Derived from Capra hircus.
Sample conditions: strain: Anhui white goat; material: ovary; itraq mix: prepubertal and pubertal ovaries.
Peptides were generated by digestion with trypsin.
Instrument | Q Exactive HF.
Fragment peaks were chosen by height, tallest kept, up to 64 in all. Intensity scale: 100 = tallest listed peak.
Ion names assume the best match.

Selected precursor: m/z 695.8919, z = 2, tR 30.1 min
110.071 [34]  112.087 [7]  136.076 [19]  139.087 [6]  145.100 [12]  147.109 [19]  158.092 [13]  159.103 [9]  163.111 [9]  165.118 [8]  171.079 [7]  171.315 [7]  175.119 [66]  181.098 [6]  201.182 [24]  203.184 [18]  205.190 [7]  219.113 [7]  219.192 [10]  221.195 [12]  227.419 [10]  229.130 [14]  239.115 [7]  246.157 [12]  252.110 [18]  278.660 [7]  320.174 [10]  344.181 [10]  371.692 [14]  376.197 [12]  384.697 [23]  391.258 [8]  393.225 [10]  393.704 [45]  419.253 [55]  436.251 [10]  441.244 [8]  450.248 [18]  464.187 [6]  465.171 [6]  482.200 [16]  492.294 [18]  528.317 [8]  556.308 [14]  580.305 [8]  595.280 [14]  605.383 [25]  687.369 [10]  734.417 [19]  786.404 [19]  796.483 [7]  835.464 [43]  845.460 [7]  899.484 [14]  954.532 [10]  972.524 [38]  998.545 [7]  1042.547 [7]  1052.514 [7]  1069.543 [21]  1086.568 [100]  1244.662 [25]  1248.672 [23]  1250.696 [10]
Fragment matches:
110.07  imm(H)
112.09  imm(R-NH3)
158.09  y1-NH3+
175.12  y1+
219.11  internal-FA
229.13  y2-NH3+
239.12  internal-HT
246.16  y2+
344.18  internal-TEI
376.20  y3-NH3+
384.70  b4-H2O++
391.26  a1+
393.23  y3+
393.70  b4++
419.25  b1+
441.24  b5-H2O++
450.25  b5++
492.29  y4+
528.32  a2+
556.31  b2+
605.38  y5+
687.37  p-NH3++
734.42  y6+
786.40  b4+
835.46  y7+
899.48  b5+
954.53  y8-H2O+
972.52  y8+
998.55  b6+
Assignment: [iTRAQ8plex]-NHTEIVFAR
Certainty: 99%
Alternative assignments: none close
Chemical formula: C55[13C]7H99N18[15N]O17
Calculated monoisotopic mass: 1389.7672 Da
Precursor mass error: +1.5 ppm
Bond coverage: 8 of 8
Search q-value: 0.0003